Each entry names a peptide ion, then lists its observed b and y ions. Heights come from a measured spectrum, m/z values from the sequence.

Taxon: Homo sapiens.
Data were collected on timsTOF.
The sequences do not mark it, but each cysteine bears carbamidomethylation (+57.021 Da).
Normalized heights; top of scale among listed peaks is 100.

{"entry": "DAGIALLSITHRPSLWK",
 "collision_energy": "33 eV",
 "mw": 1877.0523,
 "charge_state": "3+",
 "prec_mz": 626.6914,
 "masses": [244.093,333.192,357.177,428.214,612.846,669.388,725.930,761.449,846.501,1024.569,1137.653,1224.685],
 "heights": [63,69,89,36,71,74,58,100,75,55,55,22],
 "assignment": ["b3","y2","b4","b5","y10^2","y11^2","y12^2","y13^2","y15^2","y8","y9","y10"]}

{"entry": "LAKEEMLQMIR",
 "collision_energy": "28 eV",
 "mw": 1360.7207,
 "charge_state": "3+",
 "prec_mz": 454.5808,
 "masses": [288.203,313.223,419.243,547.302,571.309,624.826,660.386,702.349,791.427,815.433,920.469,1049.512],
 "heights": [44,22,27,91,100,94,40,41,49,13,66,12],
 "assignment": ["y2","b3","y3","y4","b5","y10^2","y5","b6","y6","b7","y7","y8"]}

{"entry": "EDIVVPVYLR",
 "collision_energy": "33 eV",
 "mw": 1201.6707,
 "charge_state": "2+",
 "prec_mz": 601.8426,
 "masses": [245.077,358.161,451.266,457.229,550.335,556.298,647.388,746.456,845.524,958.608,1073.635],
 "heights": [35,73,43,60,5,28,100,47,40,50,21],
 "assignment": ["b2","b3","y3","b4","y4","b5","y5","y6","y7","y8","y9"]}

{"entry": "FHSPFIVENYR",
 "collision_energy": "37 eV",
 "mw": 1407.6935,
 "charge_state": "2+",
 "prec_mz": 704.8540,
 "masses": [285.135,372.167,452.225,680.336,793.420,940.489,1037.542,1124.573],
 "heights": [84,93,86,47,44,48,100,85],
 "assignment": ["b2","b3","y3","y5","y6","y7","y8","y9"]}

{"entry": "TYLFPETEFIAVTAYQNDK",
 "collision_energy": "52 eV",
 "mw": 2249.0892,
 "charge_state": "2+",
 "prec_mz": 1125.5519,
 "masses": [265.118,376.183,378.202,504.241,525.271,667.305,738.342,839.389,938.458,1128.525,1269.647],
 "heights": [45,43,69,69,100,57,19,27,37,26,6],
 "assignment": ["b2","y3","b3","y4","b4","y5","y6","y7","y8","b9","y11"]}

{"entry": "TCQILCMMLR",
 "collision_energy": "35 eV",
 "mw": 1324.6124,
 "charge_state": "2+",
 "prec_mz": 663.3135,
 "masses": [390.144,419.243,503.228,710.315,823.399,936.483,1064.541],
 "heights": [100,36,54,97,58,60,28],
 "assignment": ["b3","y3","b4","y5","y6","y7","y8"]}

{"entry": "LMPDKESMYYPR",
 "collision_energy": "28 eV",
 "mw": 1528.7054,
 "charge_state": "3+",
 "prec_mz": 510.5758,
 "masses": [435.235,537.258,594.771,598.298,643.298,708.818,729.339,816.371,945.413,1073.508,1188.535],
 "heights": [54,100,34,19,67,63,56,21,81,19,45],
 "assignment": ["y3","y8^2","y9^2","y4","y10^2","y11^2","y5","y6","y7","y8","y9"]}

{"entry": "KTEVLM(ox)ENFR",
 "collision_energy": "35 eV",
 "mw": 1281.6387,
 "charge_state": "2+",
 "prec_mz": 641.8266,
 "masses": [359.193,458.261,565.273,712.308,825.392,847.423,924.461,1053.503,1154.551],
 "heights": [100,44,35,43,72,56,61,35,69],
 "assignment": ["b3","b4","y4","y5","y6","b7","y7","y8","y9"]}

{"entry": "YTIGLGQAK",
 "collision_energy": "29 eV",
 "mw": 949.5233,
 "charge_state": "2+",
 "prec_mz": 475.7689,
 "masses": [265.118,346.208,403.230,435.224,516.314,548.308,573.336,686.420,787.467],
 "heights": [59,27,36,16,35,28,100,43,22],
 "assignment": ["b2","y3","y4","b4","y5","b5","y6","y7","y8"]}

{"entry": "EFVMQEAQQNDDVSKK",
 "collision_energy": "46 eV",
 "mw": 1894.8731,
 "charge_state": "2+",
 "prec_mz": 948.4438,
 "masses": [376.187,461.308,576.335,805.405,1061.522,1132.559,1520.701],
 "heights": [86,100,69,14,82,34,37],
 "assignment": ["b3","y4","y5","y7","y9","y10","y13"]}

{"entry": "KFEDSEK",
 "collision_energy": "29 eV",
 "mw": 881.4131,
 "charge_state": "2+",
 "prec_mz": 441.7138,
 "masses": [363.187,405.213,478.214,607.257,607.272,736.315,754.325],
 "heights": [26,70,87,100,79,60,61],
 "assignment": ["y3","b3","y4","y5","b5","b6","y6"]}

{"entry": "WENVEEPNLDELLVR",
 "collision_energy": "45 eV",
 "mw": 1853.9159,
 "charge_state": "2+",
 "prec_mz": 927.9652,
 "masses": [316.129,430.172,658.283,744.425,787.326,1068.605,1197.647,1326.690,1425.758],
 "heights": [100,58,63,52,53,48,99,41,38],
 "assignment": ["b2","b3","b5","y6","b6","y9","y10","y11","y12"]}